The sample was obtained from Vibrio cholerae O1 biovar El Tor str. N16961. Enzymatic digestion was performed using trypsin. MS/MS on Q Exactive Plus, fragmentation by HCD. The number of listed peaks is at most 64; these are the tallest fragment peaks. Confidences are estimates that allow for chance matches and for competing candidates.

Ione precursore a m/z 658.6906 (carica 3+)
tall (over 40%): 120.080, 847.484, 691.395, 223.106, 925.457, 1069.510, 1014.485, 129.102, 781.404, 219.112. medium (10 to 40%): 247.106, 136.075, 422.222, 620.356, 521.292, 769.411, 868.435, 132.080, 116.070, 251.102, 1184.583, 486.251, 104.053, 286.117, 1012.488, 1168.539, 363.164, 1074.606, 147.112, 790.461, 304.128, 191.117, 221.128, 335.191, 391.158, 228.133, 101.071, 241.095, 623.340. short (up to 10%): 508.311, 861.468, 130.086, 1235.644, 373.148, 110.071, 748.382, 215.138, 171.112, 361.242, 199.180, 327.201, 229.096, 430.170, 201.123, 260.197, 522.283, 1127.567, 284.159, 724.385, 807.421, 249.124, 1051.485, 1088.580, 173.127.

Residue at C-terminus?
That is lysine (K).

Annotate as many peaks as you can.
847.484 is y9+, 691.395 is y7+, 1014.485 is b10+, 129.102 is y1-H2O+, 422.222 is y4+, 620.356 is y6+, 521.292 is y5+, 769.411 is b7+, 1184.583 is b12+, 486.251 is b4+, 104.053 is imm. M, 1074.606 is y12+, 147.112 is y1+, 790.461 is y8+, 335.191 is y3+, 228.133 is int(GGL), 130.086 is y1-NH3+, 327.201 is int(GLGV), 1127.567 is b11+, 284.159 is int(PSV)

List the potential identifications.
KDELPSVMGGLGVAVVSTSK 99%